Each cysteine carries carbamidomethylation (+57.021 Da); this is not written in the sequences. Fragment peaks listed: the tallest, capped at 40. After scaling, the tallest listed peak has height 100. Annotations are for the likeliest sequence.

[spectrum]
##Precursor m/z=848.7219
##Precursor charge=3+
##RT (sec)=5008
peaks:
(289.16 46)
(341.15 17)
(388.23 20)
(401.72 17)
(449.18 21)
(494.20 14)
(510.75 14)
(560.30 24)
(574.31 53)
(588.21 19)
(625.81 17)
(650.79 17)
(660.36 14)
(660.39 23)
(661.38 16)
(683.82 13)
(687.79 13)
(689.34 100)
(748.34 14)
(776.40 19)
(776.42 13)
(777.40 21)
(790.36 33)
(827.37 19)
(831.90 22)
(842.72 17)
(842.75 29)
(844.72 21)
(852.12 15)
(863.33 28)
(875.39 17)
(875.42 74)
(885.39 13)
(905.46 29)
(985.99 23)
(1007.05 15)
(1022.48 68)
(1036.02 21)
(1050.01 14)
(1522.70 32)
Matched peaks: 289.16 [y3 +GGR], 388.23 [y4 +V], 574.31 [y5 +W], 689.34 [y6 +D], 875.42 [y7 +W], 1022.48 [y8 +F], 885.39 [y14^2], 660.36 [b6], 1522.70 [b13], 842.72 [parent-18^3], 449.18 [int(FWD)]
Proposed sequence: VKDFGIDPENMFEFWDWVGGR
Estimated confidence: 90%
Matched intensity: 45%
Cleavages seen: 8 of 20
Observed mass: 2543.144 Da

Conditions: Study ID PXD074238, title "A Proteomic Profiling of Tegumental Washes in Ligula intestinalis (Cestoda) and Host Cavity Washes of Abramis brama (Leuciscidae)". Sample conditions: extract: PBS wash with protease inhibitors. The sample was digested using trypsin. MS used: timsTOF Pro.